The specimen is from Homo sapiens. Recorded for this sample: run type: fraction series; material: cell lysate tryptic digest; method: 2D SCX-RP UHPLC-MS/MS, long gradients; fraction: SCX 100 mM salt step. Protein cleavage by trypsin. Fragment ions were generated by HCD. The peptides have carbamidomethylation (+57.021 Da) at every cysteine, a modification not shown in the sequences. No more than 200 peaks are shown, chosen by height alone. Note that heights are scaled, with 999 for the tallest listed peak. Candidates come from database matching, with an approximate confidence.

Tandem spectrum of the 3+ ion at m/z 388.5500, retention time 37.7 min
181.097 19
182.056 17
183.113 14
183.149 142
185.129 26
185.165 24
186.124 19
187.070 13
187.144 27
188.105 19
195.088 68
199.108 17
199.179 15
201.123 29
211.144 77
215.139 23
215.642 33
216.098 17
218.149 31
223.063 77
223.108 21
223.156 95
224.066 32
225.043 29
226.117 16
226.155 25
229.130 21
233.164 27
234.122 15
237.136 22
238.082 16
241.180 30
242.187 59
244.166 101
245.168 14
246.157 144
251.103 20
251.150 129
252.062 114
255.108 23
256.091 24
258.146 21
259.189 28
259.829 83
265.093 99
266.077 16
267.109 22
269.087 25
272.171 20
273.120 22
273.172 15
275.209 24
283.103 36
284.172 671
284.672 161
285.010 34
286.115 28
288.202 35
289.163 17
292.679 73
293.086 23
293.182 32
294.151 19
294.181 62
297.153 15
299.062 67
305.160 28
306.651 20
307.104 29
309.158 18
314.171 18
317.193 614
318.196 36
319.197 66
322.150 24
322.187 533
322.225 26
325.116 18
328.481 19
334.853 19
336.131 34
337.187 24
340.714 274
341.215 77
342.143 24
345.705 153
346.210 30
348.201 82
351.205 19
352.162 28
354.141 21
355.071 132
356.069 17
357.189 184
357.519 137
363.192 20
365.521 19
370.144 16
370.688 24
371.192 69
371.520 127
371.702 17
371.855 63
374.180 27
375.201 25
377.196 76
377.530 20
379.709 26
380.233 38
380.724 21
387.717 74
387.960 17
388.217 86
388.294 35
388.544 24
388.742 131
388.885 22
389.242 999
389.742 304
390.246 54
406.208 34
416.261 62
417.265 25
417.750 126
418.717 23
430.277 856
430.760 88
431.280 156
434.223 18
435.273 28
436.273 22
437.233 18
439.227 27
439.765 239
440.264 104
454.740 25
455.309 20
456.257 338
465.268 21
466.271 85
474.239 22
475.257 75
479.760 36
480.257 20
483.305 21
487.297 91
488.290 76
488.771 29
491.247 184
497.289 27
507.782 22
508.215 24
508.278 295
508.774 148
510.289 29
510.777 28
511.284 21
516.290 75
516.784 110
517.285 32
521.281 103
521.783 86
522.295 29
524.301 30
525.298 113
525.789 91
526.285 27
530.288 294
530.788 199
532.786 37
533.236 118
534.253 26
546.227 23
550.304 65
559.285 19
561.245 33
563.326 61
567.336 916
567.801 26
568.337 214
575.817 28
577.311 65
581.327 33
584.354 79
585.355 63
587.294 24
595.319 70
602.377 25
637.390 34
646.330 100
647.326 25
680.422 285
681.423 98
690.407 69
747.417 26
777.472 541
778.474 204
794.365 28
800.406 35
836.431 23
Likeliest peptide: NGNTPLHIAAR 0.99
Modifications: none; Calculated mass: 1162.6207 Da; Precursor error: +6.4 ppm; Residues the ladder does not order: G2-N3, A10-R11
Peak assignments: y5 (567.336), y4 (430.277), y5++ (284.172), y3 (317.193), y7 (777.472), int HIA (322.187), y6 (680.422), y6++ (340.714), y8++ (439.765), y5 iso1 (568.337), y7 iso1 (778.474), y5++ iso1 (284.672), y4 iso1 (431.280), y2 (246.157), int PL-CO (183.149), int LH (251.150), y10++ (525.298), y10-NH3++ (516.784), y8++ iso1 (440.264), y6 iso1 (681.423), int LH-CO (223.156), y8-H2O++ (430.760), int PLH (348.201), int PL (211.144), y6++ iso1 (341.215), y10-H2O++ (516.290), y5-NH3 (550.304), y3 iso1 (318.196), y4++ (215.642), y10-NH3++ iso1 (517.285), int LHIA (435.273), b3 (286.115), int IA (185.129), b3-NH3 (269.087), int GNT-H2O (255.108), int GNT (273.120), y2-NH3 (229.130), y7-NH3++ (380.724), int TP-H2O (181.097), int NT-CO (188.105), int NT (216.098), int TP (199.108)